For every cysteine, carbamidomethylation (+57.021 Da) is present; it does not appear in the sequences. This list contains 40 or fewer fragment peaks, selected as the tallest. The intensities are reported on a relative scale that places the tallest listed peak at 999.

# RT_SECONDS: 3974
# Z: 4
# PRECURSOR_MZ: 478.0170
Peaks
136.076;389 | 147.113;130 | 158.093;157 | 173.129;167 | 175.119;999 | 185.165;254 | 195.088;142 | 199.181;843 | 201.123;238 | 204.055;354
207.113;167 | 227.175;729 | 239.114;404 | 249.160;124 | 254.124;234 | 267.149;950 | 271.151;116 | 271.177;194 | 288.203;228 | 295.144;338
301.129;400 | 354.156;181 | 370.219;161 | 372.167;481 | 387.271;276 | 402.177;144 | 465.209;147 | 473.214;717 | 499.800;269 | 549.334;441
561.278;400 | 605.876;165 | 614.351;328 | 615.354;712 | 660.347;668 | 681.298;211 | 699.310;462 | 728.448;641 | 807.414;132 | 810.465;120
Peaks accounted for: 175.12 (y1 +R) | 288.20 (y2 +L) | 387.27 (y3 +V) | 728.45 (y6 +PML) | 499.80 (y8^2 +NR) | 549.33 (y9^2 +V) | 605.88 (y10^2 +I) | 372.17 (b3 +AYH) | 473.21 (b4 +T) | 699.31 (b6 +PE) | 158.09 (y1-NH3) | 271.18 (y2-NH3) | 354.16 (b3-H2O) | 681.30 (b6-H2O) | 207.11 (a2) | 239.11 (internal HT) | 271.15 (internal NR) | 301.13 (internal YH) | 370.22 (internal VNR) | 402.18 (internal YHT) | 465.21 (internal HTPE) | 136.08 (imm. Y)
Proposed peptide: AYHTPEIVNRPMLVLR
Confidence: very high
Chemical formula: C86H141N25O22S
Theoretical neutral mass: 1908.0404 Da
Observed mass: 1908.039 Da

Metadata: The enzyme used for digestion was trypsin. Spectrometer: Q Exactive.